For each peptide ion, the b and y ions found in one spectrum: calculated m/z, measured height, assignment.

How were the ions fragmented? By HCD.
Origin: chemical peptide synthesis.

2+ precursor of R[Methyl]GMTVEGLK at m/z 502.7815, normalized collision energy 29
1. 147.113   70 <y1>
2. 260.197   16 <y2>
3. 280.155   2 <b5++>
4. 317.218   46 <y3>
5. 344.676   12 <b6++>
6. 359.186   3 <b3>
7. 373.187   8 <b7++>
8. 389.212   15 <y7++>
9. 446.261   11 <y4>
10. 460.234   8 <b4>
11. 559.302   28 <b5>
12. 688.345   56 <b6>
13. 745.366   100 <b7>
14. 777.417   9 <y7>
15. 834.439   6 <y8>
16. 858.450   79 <b8>

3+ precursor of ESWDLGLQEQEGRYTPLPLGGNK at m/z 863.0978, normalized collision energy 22
1. 217.082   3 <b2>
2. 398.240   5 <y8++>
3. 518.188   9 <b4>
4. 631.272   9 <b5>
5. 636.857   6 <y12++>
6. 688.294   3 <b6>
7. 701.378   5 <y13++>
8. 765.407   8 <y14++>
9. 795.472   28 <y8>
10. 801.378   5 <b7>
11. 829.928   18 <y15++>
12. 846.387   2 <b14++>
13. 893.958   35 <y16++>
14. 896.520   3 <y9>
15. 896.910   11 <b15++>
16. 950.500   17 <y17++>
17. 979.010   100 <y18++>
18. 1035.553   23 <y19++>
19. 1059.583   3 <y10>
20. 1093.066   22 <y20++>
21. 1186.106   8 <y21++>

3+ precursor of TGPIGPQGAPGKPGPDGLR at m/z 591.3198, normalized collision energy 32
1. 159.076   5 <b2>
2. 175.119   3 <y1>
3. 256.129   18 <b3>
4. 279.156   2 <y5++>
5. 345.224   18 <y3>
6. 356.193   25 <y7++>
7. 369.213   5 <b4>
8. 420.240   2 <y8++>
9. 426.235   4 <b5>
10. 497.277   22 <y10++>
11. 532.796   3 <y11++>
12. 557.304   5 <y5>
13. 561.307   15 <y12++>
14. 614.326   7 <y6>
15. 625.336   5 <y13++>
16. 651.346   2 <b7>
17. 656.854   2 <b15++>
18. 673.862   51 <y14++>
19. 702.373   100 <y15++>
20. 708.367   1 <b8>
21. 711.378   62 <y7>
22. 758.915   16 <y16++>
23. 779.405   3 <b9>
24. 807.442   9 <y17++>
25. 835.952   3 <y18++>
26. 839.473   1 <y8>
27. 896.495   3 <y9>
28. 993.548   40 <y10>
29. 1064.585   2 <y11>
30. 1121.606   8 <y12>
31. 1249.665   1 <y13>

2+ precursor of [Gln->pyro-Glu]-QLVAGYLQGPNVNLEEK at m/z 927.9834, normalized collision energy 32
1. 147.113   6 <y1>
2. 225.123   2 <b2>
3. 276.155   8 <y2>
4. 324.192   36 <b3>
5. 395.229   43 <b4>
6. 405.198   10 <y3>
7. 452.250   100 <b5>
8. 518.282   8 <y4>
9. 615.314   21 <b6>
10. 620.830   1 <y11++>
11. 632.325   22 <y5>
12. 728.398   3 <b7>
13. 731.393   4 <y6>
14. 845.436   2 <y7>
15. 913.478   3 <b9>
16. 942.489   16 <y8>
17. 999.511   44 <y9>
18. 1127.569   8 <y10>
19. 1223.642   2 <b12>
20. 1240.653   13 <y11>
21. 1403.717   2 <y12>
22. 1460.738   2 <y13>

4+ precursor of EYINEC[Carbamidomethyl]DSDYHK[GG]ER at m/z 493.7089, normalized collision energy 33
1. 175.119   11 <y1>
2. 293.113   22 <b2>
3. 304.162   16 <y2>
4. 342.183   29 <y4++>
5. 406.197   9 <b3>
6. 423.714   41 <y5++>
7. 441.851   2 <y9+++>
8. 481.228   17 <y6++>
9. 520.240   8 <b4>
10. 524.744   64 <y7++>
11. 546.299   51 <y3>
12. 582.257   100 <y8++>
13. 649.283   6 <b5>
14. 662.273   31 <y9++>
15. 683.358   40 <y4>
16. 726.794   5 <y10++>
17. 783.815   4 <y11++>
18. 846.422   15 <y5>
19. 961.449   7 <y6>
20. 1048.481   5 <y7>
21. 1163.508   2 <y8>

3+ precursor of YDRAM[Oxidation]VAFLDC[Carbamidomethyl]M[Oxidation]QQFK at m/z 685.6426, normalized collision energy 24
1. 147.113   26 <y1>
2. 294.181   24 <y2>
3. 327.139   12 <b5++>
4. 376.673   22 <b6++>
5. 412.192   40 <b7++>
6. 422.240   9 <y3>
7. 429.186   16 <y6++>
8. 485.726   29 <b8++>
9. 486.699   15 <y7++>
10. 542.268   15 <b9++>
11. 543.241   23 <y8++>
12. 550.298   10 <y4>
13. 599.782   10 <b10++>
14. 616.776   20 <y9++>
15. 679.797   4 <b11++>
16. 697.334   16 <y5>
17. 752.340   32 <b6>
18. 817.344   6 <b13++>
19. 823.377   55 <b7>
20. 857.364   36 <y6>
21. 881.373   12 <b14++>
22. 970.445   85 <b8>
23. 972.391   100 <y7>
24. 1083.529   16 <b9>
25. 1085.475   37 <y8>
26. 1198.556   11 <b10>
27. 1232.544   30 <y9>
28. 1303.581   4 <y10>

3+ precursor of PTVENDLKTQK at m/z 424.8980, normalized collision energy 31
1. 147.113   45 <y1>
2. 199.108   71 <b2>
3. 298.176   12 <b3>
4. 309.203   46 <y5++>
5. 376.219   100 <y3>
6. 423.738   20 <y7++>
7. 488.259   49 <y8++>
8. 504.314   90 <y4>
9. 537.793   63 <y9++>
10. 588.317   57 <y10++>
11. 617.398   27 <y5>
12. 656.289   61 <b6>
13. 732.425   32 <y6>
14. 846.468   43 <y7>
15. 975.511   85 <y8>

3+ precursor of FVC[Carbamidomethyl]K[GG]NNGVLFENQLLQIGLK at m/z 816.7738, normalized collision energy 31
1. 147.113   29 <y1>
2. 247.144   39 <b2>
3. 260.197   10 <y2>
4. 317.218   65 <y3>
5. 407.175   18 <b3>
6. 430.302   55 <y4>
7. 439.203   7 <b6++>
8. 467.714   7 <b7++>
9. 513.819   4 <y9++>
10. 558.361   50 <y5>
11. 573.790   5 <b9++>
12. 647.324   9 <b10++>
13. 649.313   10 <b4>
14. 651.874   5 <y11++>
15. 671.445   100 <y6>
16. 708.417   6 <y12++>
17. 711.845   5 <b11++>
18. 763.356   6 <b5>
19. 768.867   5 <b12++>
20. 784.529   79 <y7>
21. 832.896   10 <b13++>
22. 877.398   8 <b6>
23. 912.588   31 <y8>
24. 934.420   17 <b7>
25. 1021.573   5 <y17++>
26. 1026.631   62 <y9>
27. 1033.488   34 <b8>
28. 1101.589   10 <y18++>
29. 1146.572   24 <b9>
30. 1155.673   47 <y10>
31. 1293.641   8 <b10>
32. 1302.742   46 <y11>
33. 1415.826   23 <y12>
34. 1422.683   5 <b11>

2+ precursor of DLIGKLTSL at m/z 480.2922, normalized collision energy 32
1. 132.102   18 <y1>
2. 219.134   23 <y2>
3. 229.118   64 <b2>
4. 320.182   5 <y3>
5. 342.202   5 <b3>
6. 366.237   5 <y7++>
7. 371.229   5 <b7++>
8. 433.266   5 <y4>
9. 561.361   10 <y5>
10. 618.382   100 <y6>
11. 640.403   5 <b6>
12. 731.466   67 <y7>

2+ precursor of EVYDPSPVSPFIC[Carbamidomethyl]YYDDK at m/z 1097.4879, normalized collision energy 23
1. 147.113   2 <y1>
2. 229.118   13 <b2>
3. 262.140   6 <y2>
4. 377.167   10 <y3>
5. 392.182   5 <b3>
6. 507.209   34 <b4>
7. 540.230   11 <y4>
8. 604.261   4 <b5>
9. 691.293   24 <b6>
10. 703.293   10 <y5>
11. 752.345   12 <y12++>
12. 795.861   2 <y13++>
13. 844.387   100 <y14++>
14. 863.324   28 <y6>
15. 887.415   25 <b8>
16. 901.901   39 <y15++>
17. 974.447   23 <b9>
18. 976.408   6 <y7>
19. 983.432   37 <y16++>
20. 1218.568   1 <b11>
21. 1220.529   34 <y9>
22. 1307.561   34 <y10>
23. 1331.652   10 <b12>
24. 1491.682   2 <b13>
25. 1503.682   26 <y12>
26. 1590.714   3 <y13>
27. 1687.767   15 <y14>